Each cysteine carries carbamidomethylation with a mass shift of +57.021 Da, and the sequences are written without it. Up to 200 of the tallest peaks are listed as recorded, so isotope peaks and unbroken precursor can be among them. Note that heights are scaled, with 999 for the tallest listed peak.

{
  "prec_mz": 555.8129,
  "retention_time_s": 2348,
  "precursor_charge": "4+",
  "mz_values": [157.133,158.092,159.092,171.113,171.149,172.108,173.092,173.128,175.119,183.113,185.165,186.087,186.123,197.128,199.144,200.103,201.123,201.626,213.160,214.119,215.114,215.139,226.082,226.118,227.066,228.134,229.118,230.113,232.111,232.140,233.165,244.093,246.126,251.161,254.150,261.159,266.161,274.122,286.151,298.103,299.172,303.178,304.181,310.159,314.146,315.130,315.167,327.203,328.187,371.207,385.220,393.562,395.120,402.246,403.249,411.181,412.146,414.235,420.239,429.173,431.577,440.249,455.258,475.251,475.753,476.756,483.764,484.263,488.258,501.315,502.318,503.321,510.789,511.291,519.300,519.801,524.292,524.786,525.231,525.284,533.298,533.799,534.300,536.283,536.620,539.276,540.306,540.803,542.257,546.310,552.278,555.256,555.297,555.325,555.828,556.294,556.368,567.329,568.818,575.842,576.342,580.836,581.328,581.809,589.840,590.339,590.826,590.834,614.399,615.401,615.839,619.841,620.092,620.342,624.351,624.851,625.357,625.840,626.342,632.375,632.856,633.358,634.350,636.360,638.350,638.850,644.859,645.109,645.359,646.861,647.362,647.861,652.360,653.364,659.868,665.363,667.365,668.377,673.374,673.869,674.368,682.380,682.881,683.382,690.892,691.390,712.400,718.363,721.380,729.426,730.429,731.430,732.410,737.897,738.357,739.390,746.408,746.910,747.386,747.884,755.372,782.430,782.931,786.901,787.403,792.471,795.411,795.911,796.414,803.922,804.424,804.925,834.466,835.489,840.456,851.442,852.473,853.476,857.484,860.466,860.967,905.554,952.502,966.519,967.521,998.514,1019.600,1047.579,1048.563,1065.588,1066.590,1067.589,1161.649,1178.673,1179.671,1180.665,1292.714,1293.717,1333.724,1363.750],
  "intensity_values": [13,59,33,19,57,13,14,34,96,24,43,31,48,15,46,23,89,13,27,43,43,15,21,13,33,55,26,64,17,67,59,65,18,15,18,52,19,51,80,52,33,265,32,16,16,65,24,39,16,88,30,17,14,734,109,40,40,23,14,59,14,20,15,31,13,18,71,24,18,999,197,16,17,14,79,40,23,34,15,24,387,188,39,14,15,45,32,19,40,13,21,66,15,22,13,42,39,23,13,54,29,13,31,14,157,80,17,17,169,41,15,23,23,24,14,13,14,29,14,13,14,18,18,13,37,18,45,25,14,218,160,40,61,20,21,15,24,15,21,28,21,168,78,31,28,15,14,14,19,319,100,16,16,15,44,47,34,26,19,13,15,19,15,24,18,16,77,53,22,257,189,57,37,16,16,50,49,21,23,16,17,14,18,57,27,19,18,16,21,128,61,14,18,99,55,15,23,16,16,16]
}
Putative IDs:
* ICHKISINVLNAQDIVVAGR 99%
Chemical formula: C96H166N30O28S; Calculated monoisotopic mass: 2219.2209 Da; Mass error: +0.7 ppm; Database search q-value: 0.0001; Measured neutral mass: 2219.222 Da
Fragment assignments: 175.119 y1, 232.140 y2, 303.178 y3, 402.246 y4, 501.315 y5, 251.161 y5^2, 614.399 y6, 729.426 y7, 857.484 y8, 274.122 b2, 411.181 b3, 539.276 b4, 652.360 b5, 739.390 b6, 852.473 b7, 966.519 b8, 483.764 b8^2, 1065.588 b9, 533.298 b9^2, 1178.673 b10, 589.840 b10^2, 393.562 b10^3, 1292.714 b11, 646.861 b11^2, 431.577 b11^3, 1363.750 b12, 682.380 b12^2, 455.258 b12^3, 746.408 b13^2, 803.922 b14^2, 536.283 b14^3, 860.466 b15^2, 158.092 y1-NH3, 215.114 y2-NH3, 286.151 y3-NH3, 385.220 y4-NH3, 712.400 y7-NH3, 840.456 y8-NH3, 420.239 y8-H2O^2, 634.350 b5-H2O, 721.380 b6-H2O, 834.466 b7-H2O, 475.251 b8-NH3^2, 1047.579 b9-H2O, 1048.563 b9-NH3, 524.292 b9-H2O^2, 524.786 b9-NH3^2, 1161.649 b10-NH3, 580.836 b10-H2O^2, 581.328 b10-NH3^2, 638.350 b11-NH3^2, 673.374 b12-H2O^2, 673.869 b12-NH3^2, 737.897 b13-NH3^2, 795.411 b14-NH3^2, 246.126 a2, 171.113 VA internal, 171.149 VV-CO internal, 172.108 AQ-CO internal, 173.128 IS-CO internal, 183.113 IS-H2O internal, 185.165 VL-CO internal, 186.087 NA internal, 186.123 NV-CO internal, 199.144 VV internal, 200.103 AQ internal, 201.123 IS internal, 213.160 VL internal, 214.119 NV internal, 228.134 IN internal, 229.118 DI internal, 244.093 QD internal, 266.161 HK internal, 299.172 LNA internal, 314.146 NAQ internal, 315.130 AQD internal, 315.167 SIN internal, 327.203 INV internal, 328.187 DIV internal, 414.235 SINV internal, 429.173 NAQD internal, 304.181 y3 13C, 403.249 y4 13C, 475.753 b8-NH3^2 13C, 484.263 b8^2 13C, 502.318 y5 13C, 503.321 y5 13C2, 525.284 b9-NH3^2 13C, 533.799 b9^2 13C, 534.300 b9^2 13C2, 536.620 b14^3 13C, 590.339 b10^2 13C, 615.401 y6 13C, 638.850 b11-NH3^2 13C, 647.362 b11^2 13C, 647.861 b11^2 13C2, 653.364 b5 13C, 674.368 b12-NH3^2 13C, 682.881 b12^2 13C, 683.382 b12^2 13C2, 730.429 y7 13C, 731.430 y7 13C2, 746.910 b13^2 13C, 795.911 b14-NH3^2 13C, 796.414 b14-NH3^2 13C2, 804.424 b14^2 13C, 804.925 b14^2 13C2, 853.476 b7 13C, 860.967 b15^2 13C, 967.521 b8 13C, 1066.590 b9 13C, 1067.589 b9 13C2, 1179.671 b10 13C, 1180.665 b10 13C2, 1293.717 b11 13C

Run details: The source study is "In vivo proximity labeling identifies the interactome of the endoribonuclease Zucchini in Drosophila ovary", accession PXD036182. Source organism: Drosophila melanogaster. Ovaries lysed in SDS, acetone precipitated, urea denatured, reduced, alkylated, trypsin digested; biotinylated peptides enriched on streptavidin beads and eluted with acetonitrile/TFA; label-free LC-MS/MS on Orbitrap Eclipse. Conditions of this sample: material: ovary; genotype: transgenic Zucchini-TurboID; treatment: bait: Zucchini-TurboID; extract: streptavidin-enriched biotinylated peptides. The sample was digested using trypsin. Which instrument and fragmentation? Orbitrap Eclipse and HCD.